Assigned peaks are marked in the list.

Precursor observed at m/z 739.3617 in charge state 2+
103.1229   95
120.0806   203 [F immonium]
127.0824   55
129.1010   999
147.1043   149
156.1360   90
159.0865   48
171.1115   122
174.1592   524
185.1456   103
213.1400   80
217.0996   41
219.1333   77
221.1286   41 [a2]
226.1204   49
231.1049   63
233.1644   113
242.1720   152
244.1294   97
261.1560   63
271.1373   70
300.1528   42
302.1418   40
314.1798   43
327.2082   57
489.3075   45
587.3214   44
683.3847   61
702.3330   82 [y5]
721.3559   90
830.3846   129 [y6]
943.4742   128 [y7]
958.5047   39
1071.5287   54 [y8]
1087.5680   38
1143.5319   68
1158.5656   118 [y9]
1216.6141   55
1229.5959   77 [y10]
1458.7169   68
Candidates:
1) FTASQLQDQFHR (high)
Theoretical neutral mass: 1476.7110 Da
Share of listed intensity explained: 18%
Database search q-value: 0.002
Observed mass: 1476.709 Da
Cleavage: one end was not made by the enzyme
Order not shown by the fragments: F1-T2, D8-R12

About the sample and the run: Proteins were cut into peptides with trypsin.